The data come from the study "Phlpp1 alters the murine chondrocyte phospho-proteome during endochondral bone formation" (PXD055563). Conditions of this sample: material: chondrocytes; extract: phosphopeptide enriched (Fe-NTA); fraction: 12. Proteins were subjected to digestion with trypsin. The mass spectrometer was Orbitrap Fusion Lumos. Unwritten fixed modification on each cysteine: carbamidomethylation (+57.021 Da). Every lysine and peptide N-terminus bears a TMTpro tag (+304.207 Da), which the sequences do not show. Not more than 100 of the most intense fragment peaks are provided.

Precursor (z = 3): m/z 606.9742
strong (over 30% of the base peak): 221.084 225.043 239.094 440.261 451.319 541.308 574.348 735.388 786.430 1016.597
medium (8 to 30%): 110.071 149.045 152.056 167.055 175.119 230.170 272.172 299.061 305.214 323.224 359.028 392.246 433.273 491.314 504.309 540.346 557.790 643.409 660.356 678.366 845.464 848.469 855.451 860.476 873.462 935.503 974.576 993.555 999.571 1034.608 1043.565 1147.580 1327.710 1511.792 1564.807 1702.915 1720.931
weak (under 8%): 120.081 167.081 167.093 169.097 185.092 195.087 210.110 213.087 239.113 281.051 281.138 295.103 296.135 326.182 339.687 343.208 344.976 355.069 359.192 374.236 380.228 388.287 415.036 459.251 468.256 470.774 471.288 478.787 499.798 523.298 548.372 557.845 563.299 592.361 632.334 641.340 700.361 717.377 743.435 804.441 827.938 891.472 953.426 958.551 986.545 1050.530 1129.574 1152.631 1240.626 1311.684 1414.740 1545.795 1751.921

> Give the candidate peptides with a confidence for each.
SVT[+79.9663]PDSLGHTPPAR
Confidence in the match: very high

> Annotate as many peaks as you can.
440.261  y4
574.348  b3-H3PO4
735.388  y7
541.308  y5
786.430  b5-H3PO4
873.462  b6-H3PO4
175.119  y1
110.071  imm. H
1043.565  b8-H3PO4
660.356  y6-H2O
678.366  y6
305.214  tag ion
392.246  b1
491.314  b2
848.469  y8
935.503  y9
1147.580  y11
1129.574  y11-H2O
953.426  b6-H2O
986.545  b7-H3PO4
343.208  y3
359.192  y7-H2O 2+
1050.530  y10
717.377  y7-H2O
326.182  y3-NH3
339.687  y6 2+
296.135  int(GHT)
468.256  y9 2+
459.251  y9-H2O 2+
641.340  b10-H3PO4 2+
523.298  y5-H2O

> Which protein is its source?
Insulin receptor substrate 1 (Irs1, P35569), residues 439 to 452.

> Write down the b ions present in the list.
b1 and b2.